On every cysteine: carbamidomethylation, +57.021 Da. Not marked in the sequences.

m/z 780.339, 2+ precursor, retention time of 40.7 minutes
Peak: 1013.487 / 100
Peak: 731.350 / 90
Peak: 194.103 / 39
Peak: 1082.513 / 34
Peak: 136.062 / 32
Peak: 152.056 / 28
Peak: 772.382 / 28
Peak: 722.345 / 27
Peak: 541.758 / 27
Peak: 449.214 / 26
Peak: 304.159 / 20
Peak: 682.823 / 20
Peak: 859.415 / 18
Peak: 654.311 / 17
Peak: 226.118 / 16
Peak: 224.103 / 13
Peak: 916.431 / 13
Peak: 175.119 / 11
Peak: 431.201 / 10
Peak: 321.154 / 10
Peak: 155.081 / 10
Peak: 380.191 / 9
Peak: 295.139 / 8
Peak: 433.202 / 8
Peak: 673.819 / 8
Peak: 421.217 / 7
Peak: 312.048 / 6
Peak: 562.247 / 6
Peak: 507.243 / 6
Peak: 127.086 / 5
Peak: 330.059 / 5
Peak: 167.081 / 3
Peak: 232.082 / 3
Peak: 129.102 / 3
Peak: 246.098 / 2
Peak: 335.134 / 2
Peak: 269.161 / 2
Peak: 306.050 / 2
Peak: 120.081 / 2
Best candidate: PGPQS(+79.97)PGSPLEEER, 99%
Chemical formula: C62H99N18O27P; Calculated mass: 1558.6665 Da; Share of listed intensity explained: 69%; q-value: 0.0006; Measured neutral mass: 1558.663 Da
Ion assignments: 127.086 is a2; 155.081 is b2; 175.119 is y1; 226.118 is internal PQ; 304.159 is y2; 380.191 is b4; 433.202 is y3; 449.214 is b5-H3PO4; 507.243 is y9++; 541.758 is y10-H3PO4++; 562.247 is y4; 654.311 is y12-H3PO4++; 682.823 is y13-H3PO4++; 731.350 is precursor-H3PO4++; 772.382 is y6; 859.415 is y7; 916.431 is y8; 1013.487 is y9; 1082.513 is y10-H3PO4

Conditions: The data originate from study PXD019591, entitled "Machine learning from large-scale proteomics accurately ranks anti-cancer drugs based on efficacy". The biological material was derived from Homo sapiens. Experimental condition: material: cancer cell line. Digestion: trypsin. Instrument of acquisition: Q Exactive Plus.